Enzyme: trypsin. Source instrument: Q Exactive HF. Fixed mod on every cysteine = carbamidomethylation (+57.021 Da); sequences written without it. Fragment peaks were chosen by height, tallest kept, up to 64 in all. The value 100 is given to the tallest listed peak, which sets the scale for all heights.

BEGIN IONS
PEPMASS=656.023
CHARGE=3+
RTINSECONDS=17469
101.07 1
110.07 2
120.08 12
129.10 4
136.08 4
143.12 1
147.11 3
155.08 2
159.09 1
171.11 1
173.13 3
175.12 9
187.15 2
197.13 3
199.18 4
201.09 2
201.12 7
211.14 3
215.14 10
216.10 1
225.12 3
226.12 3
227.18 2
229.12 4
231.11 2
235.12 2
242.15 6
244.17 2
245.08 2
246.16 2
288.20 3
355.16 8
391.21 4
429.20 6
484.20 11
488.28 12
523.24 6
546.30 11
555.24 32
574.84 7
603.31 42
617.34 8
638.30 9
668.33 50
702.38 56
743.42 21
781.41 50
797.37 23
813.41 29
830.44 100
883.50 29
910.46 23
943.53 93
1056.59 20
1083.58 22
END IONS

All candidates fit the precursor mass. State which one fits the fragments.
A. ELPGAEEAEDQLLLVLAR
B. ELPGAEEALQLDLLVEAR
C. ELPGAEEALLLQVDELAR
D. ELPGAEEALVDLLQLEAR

C, sequence ELPGAEEALLLQVDELAR. Totals of matched b and y ions: 3 for A, 5 for B, 9 for C and 6 for D.

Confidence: almost certain
Peak identities: 175.12 y1, 246.16 y2, 488.28 y4, 603.31 y5, 702.38 y6, 830.44 y7, 943.53 y8, 797.37 b8, 910.46 b9, 813.41 y7-NH3, 225.12 b2-H2O, 215.14 a2, 155.08 int. PG, 199.18 int. LL-CO, 201.09 int. AE, 211.14 int. LP, 226.12 int. PGA, 227.18 int. LL, 242.15 int. LQ, 245.08 int. DE, 355.16 int. PGAE, 484.20 int. PGAEE, 555.24 int. PGAEEA, 101.07 immonium Q